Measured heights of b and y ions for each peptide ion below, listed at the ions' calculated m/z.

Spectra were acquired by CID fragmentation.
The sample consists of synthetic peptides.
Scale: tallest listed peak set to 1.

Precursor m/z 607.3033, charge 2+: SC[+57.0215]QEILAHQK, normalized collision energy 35
[248.070, 0.23] (b2)
[275.171, 0.18] (y2)
[355.221, 0.03] (y6++)
[376.129, 0.11] (b3)
[412.230, 0.56] (y3)
[419.743, 0.01] (y7++)
[470.221, 0.05] (b8++)
[483.267, 1.00] (y4)
[505.171, 0.45] (b4)
[534.251, 0.01] (b9++)
[563.787, 0.26] (y9++)
[596.352, 0.88] (y5)
[618.255, 0.14] (b5)
[709.436, 0.58] (y6)
[731.339, 0.18] (b6)
[802.376, 0.17] (b7)
[838.478, 0.50] (y7)
[939.435, 0.49] (b8)
[966.537, 0.61] (y8)
[1067.494, 0.23] (b9)

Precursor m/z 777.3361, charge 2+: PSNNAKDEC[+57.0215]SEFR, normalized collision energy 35
[299.135, 0.07] (b3)
[322.187, 0.37] (y2)
[413.178, 0.13] (b4)
[451.230, 0.10] (y3)
[484.215, 0.23] (b5)
[535.732, 0.03] (y8++)
[538.262, 0.07] (y4)
[612.310, 0.27] (b6)
[628.272, 0.13] (y10++)
[685.294, 0.47] (y11++)
[690.280, 0.10] (b12++)
[698.293, 0.27] (y5)
[727.337, 0.20] (b7)
[728.810, 0.37] (y12++)
[827.335, 0.70] (y6)
[856.380, 0.10] (b8)
[942.362, 1.00] (y7)
[1070.457, 0.63] (y8)
[1141.494, 0.27] (y9)
[1232.485, 0.30] (b11)
[1255.537, 0.17] (y10)
[1379.553, 0.07] (b12)

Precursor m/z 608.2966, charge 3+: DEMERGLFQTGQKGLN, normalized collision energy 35
[245.077, 0.06] (b2)
[359.198, 0.02] (y7++)
[416.187, 0.03] (b7++)
[423.227, 0.05] (y8++)
[431.261, 0.03] (y4)
[489.721, 0.08] (b8++)
[496.762, 0.06] (y9++)
[505.160, 0.02] (b4)
[553.304, 0.14] (y10++)
[559.320, 0.08] (y5)
[581.814, 0.08] (y11++)
[616.341, 0.12] (y6)
[632.785, 0.06] (b11++)
[659.865, 0.03] (y12++)
[661.261, 0.03] (b5)
[696.814, 0.06] (b12++)
[717.389, 0.14] (y7)
[718.282, 0.08] (b6)
[724.386, 0.06] (y13++)
[760.862, 0.05] (b13++)
[789.372, 0.34] (b14++)
[831.367, 0.11] (b7)
[845.914, 1.00] (b15++)
[978.435, 0.08] (b8)

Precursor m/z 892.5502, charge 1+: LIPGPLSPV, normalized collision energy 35
[512.308, 0.03] (y5)
[591.386, 0.02] (b6)
[666.382, 1.00] (y7)
[678.419, 0.12] (b7)

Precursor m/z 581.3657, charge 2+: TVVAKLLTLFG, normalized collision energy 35
[201.123, 0.11] (b2)
[223.108, 0.22] (y2)
[300.192, 0.04] (b3)
[336.192, 0.04] (y3)
[363.250, 0.02] (b7++)
[371.229, 0.04] (b4)
[431.773, 0.01] (y8++)
[437.239, 0.52] (y4)
[470.315, 0.09] (b9++)
[481.308, 0.10] (y9++)
[499.324, 0.08] (b5)
[530.842, 0.09] (y10++)
[543.850, 0.62] (b10++)
[550.324, 0.20] (y5)
[612.408, 0.05] (b6)
[663.408, 0.05] (y6)
[725.492, 1.00] (b7)
[791.503, 0.06] (y7)
[826.540, 0.10] (b8)
[862.540, 0.13] (y8)
[939.624, 0.32] (b9)
[961.608, 0.47] (y9)

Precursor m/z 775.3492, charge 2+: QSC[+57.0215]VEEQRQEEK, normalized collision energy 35
[276.155, 0.63] (y2)
[376.129, 0.26] (b3)
[409.212, 0.06] (y6++)
[473.733, 0.14] (y7++)
[475.197, 0.06] (b4)
[587.789, 0.37] (y9++)
[604.240, 0.03] (b5)
[637.775, 0.20] (b10++)
[667.804, 0.46] (y10++)
[689.358, 0.31] (y5)
[702.296, 0.86] (b11++)
[711.320, 0.97] (y11++)
[733.282, 0.11] (b6)
[817.416, 1.00] (y6)
[861.341, 0.06] (b7)
[946.459, 0.66] (y7)
[1017.442, 0.14] (b8)
[1075.501, 0.83] (y8)
[1145.500, 0.11] (b9)
[1174.570, 0.17] (y9)
[1274.543, 0.80] (b10)
[1334.600, 0.20] (y10)
[1403.586, 0.31] (b11)
[1421.633, 0.17] (y11)

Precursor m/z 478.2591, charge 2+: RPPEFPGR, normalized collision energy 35
[175.119, 0.17] (y1)
[232.140, 0.01] (y2)
[254.161, 0.22] (b2)
[329.193, 0.09] (y3)
[351.214, 0.08] (b3)
[362.692, 0.03] (b6++)
[391.203, 0.01] (b7++)
[400.208, 0.44] (y7++)
[480.257, 0.01] (b4)
[605.304, 0.08] (y5)
[627.325, 0.38] (b5)
[702.357, 0.34] (y6)
[781.399, 0.31] (b7)
[799.410, 1.00] (y7)

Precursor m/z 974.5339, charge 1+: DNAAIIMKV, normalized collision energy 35
[301.114, 0.18] (b3)
[372.151, 0.40] (b4)
[377.222, 0.14] (y3)
[485.235, 1.00] (b5)
[490.306, 0.50] (y4)
[598.320, 1.00] (b6)
[603.390, 0.16] (y5)
[674.427, 0.14] (y6)
[729.360, 0.68] (b7)
[745.464, 0.16] (y7)
[857.455, 0.74] (b8)
[859.507, 0.98] (y8)

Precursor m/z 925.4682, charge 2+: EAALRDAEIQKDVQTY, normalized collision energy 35
[272.124, 0.02] (b3)
[385.208, 0.02] (b4)
[411.187, 0.03] (y3)
[428.712, 0.01] (b8++)
[485.254, 0.03] (b9++)
[497.764, 0.01] (y8++)
[510.256, 0.02] (y4)
[541.309, 0.10] (b5)
[549.283, 0.02] (b10++)
[597.804, 0.02] (y10++)
[613.330, 0.02] (b11++)
[625.283, 0.02] (y5)
[655.317, 0.01] (y11++)
[656.336, 0.30] (b6)
[670.844, 0.37] (b12++)
[720.378, 0.14] (b13++)
[727.373, 0.20] (b7)
[733.368, 0.01] (y12++)
[753.378, 0.25] (y6)
[784.407, 0.26] (b14++)
[789.910, 0.02] (y13++)
[834.931, 0.13] (b15++)
[856.416, 0.84] (b8)
[860.947, 0.07] (y15++)
[881.436, 0.31] (y7)
[969.500, 1.00] (b9)
[994.520, 0.15] (y8)
[1097.559, 0.93] (b10)
[1123.563, 0.04] (y9)
[1194.600, 0.12] (y10)
[1225.654, 0.41] (b11)
[1309.627, 0.02] (y11)
[1340.680, 0.32] (b12)
[1439.749, 0.31] (b13)
[1465.728, 0.02] (y12)

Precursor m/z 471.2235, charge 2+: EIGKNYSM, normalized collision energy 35
[150.058, 0.89] (y1)
[214.629, 0.02] (b4++)
[237.090, 0.82] (y2)
[243.134, 0.18] (b2)
[321.649, 0.04] (y5++)
[350.160, 0.24] (y6++)
[396.698, 0.11] (b7++)
[400.154, 0.16] (y3)
[406.702, 0.09] (y7++)
[428.250, 0.04] (b4)
[514.197, 0.69] (y4)
[642.292, 0.07] (y5)
[699.313, 1.00] (y6)
[705.357, 0.04] (b6)
[792.389, 0.16] (b7)